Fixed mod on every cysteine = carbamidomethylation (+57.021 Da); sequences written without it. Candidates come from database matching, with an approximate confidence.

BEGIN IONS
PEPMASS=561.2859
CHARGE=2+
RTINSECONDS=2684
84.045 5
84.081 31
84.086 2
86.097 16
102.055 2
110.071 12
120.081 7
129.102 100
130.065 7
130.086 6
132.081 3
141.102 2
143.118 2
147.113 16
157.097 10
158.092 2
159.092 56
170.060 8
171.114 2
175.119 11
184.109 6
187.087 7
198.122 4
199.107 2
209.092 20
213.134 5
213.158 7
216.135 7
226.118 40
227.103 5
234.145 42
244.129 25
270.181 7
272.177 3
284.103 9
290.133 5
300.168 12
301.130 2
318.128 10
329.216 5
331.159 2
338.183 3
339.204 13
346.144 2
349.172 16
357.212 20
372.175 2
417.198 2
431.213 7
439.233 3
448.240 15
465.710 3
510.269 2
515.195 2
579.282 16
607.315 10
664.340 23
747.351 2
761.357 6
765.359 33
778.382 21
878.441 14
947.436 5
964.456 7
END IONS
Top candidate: DKIWMVDSK, very strong, 99%
Calculated monoisotopic mass: 1120.5587 Da; Bond coverage: 7 of 8; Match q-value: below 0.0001; Protein's organism: Dreissena polymorpha; Observed mass: 1120.557 Da
Peak assignments: 147.113 y_1; 234.145 y_2; 349.172 y_3; 448.240 y_4; 579.282 y_5; 765.359 y_6; 878.441 y_7; 244.129 b_2; 357.212 b_3; 129.102 y_1-18; 130.086 y_1-17; 331.159 y_3-18; 431.213 y_4-17; 747.351 y_6-18; 226.118 b_2-18; 227.103 b_2-17; 339.204 b_3-18; 216.135 a_2; 329.216 a_3; 272.177 internal-IW-28; 290.133 internal-WM-28; 300.168 internal-IW; 318.128 internal-WM; 346.144 internal-MVD; 417.198 internal-WMV; 84.081 immonium K-17; 86.097 immonium L/I; 159.092 immonium W

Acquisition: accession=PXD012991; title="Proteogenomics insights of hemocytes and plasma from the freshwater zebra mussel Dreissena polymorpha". Sample: Dreissena polymorpha. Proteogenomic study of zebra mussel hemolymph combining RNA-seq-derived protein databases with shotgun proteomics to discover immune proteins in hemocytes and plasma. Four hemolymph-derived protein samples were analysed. Protease: trypsin. The mass spectrometer used for acquisition was Q Exactive.